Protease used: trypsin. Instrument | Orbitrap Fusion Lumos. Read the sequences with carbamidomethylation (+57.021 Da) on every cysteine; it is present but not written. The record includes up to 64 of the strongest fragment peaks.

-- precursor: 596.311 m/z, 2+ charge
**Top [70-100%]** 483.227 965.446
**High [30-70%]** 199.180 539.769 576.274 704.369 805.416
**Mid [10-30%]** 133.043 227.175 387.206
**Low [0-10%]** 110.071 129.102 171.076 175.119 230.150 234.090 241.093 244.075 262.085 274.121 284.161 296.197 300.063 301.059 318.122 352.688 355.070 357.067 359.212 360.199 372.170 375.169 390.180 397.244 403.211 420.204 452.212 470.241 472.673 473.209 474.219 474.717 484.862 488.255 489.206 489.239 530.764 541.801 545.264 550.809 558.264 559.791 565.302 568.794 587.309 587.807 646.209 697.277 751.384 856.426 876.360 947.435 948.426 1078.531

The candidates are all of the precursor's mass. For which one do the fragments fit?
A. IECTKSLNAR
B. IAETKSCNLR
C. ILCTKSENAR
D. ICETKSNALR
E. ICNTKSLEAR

ILCTKSENAR (C).

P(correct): 0.99
Interpreted peaks: 483.227 y8^2+; 965.446 y8; 539.769 y9^2+; 805.416 y7; 199.180 a2; 576.274 y5; 704.369 y6; 227.175 b2; 133.043 immonium C(cam); 387.206 b3; 474.717 y8-NH3^2+; 175.119 y1; 587.807 precursor-H2O^2+ isotope; 587.309 precursor-H2O^2+; 489.239 y4; 1078.531 y9; 262.085 int CT; 360.199 y3; 403.211 y7^2+; 474.219 y8-H2O^2+; 948.426 y8-NH3; 274.121 int LC; 230.150 int TK; 390.180 int CTK; 947.435 y8-H2O; 359.212 a3; 352.688 y6^2+; 372.170 int CTK-H2O; 234.090 int CT-CO; 488.255 b4; 244.075 int CT-H2O; 558.264 y5-H2O; 470.241 b4-H2O; 530.764 y9-H2O^2+; 375.169 int LCT